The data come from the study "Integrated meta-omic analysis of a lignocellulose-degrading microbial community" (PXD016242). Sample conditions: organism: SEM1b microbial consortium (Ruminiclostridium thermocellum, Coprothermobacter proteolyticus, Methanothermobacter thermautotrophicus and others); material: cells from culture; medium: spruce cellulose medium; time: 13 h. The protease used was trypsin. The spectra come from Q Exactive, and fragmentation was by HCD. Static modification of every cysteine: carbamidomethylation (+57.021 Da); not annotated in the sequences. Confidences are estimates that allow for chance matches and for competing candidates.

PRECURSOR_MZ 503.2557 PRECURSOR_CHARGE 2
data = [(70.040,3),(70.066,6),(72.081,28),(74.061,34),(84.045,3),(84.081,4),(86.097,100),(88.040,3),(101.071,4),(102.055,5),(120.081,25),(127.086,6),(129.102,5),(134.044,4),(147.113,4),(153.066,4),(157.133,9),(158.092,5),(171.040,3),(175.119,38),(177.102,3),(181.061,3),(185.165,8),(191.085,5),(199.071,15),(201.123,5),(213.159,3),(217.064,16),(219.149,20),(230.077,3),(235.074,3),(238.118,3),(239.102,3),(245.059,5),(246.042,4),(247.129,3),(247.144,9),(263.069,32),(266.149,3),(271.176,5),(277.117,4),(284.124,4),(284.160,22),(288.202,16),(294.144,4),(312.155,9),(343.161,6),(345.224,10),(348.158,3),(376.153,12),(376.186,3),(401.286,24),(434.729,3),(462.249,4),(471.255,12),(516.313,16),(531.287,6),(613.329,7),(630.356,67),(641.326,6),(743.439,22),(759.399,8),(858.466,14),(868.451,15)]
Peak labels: 175.12 y1+, 288.20 y2+, 401.29 y3+, 516.31 y4+, 630.36 y5+, 743.44 y6+, 858.47 y7+, 263.07 b2+, 376.15 b3+, 158.09 y1-NH3+, 271.18 y2-NH3+, 613.33 y5-NH3+, 199.07 b2-CH4SO+, 245.06 b2-H2O+, 312.16 b3-CH4SO+, 235.07 a2+, 348.16 a3+, 471.26 p-CH4SO++, 230.08 int. ND, 343.16 int. DIN, 86.10 imm. L/I, 88.04 imm. D
Candidate peptides:
#1 M[Oxidation]DINDLLR - confident, 99%
Error: +0.8 ppm | Explained intensity: 56% | Backbone bonds with an ion: 7 of 7 | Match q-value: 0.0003 | Source protein: Twitching motility protein (Cthe_1106, A3DEF9) | Residues: 1-8 | Protein's organism: Acetivibrio thermocellus | Residues whose order the peaks leave open: none
Probably co-isolated: VFEVADLGR [z=2] - 247.14 b2+, 345.22 y3+, 376.19 b3+, 531.29 y5+, 759.40 y7+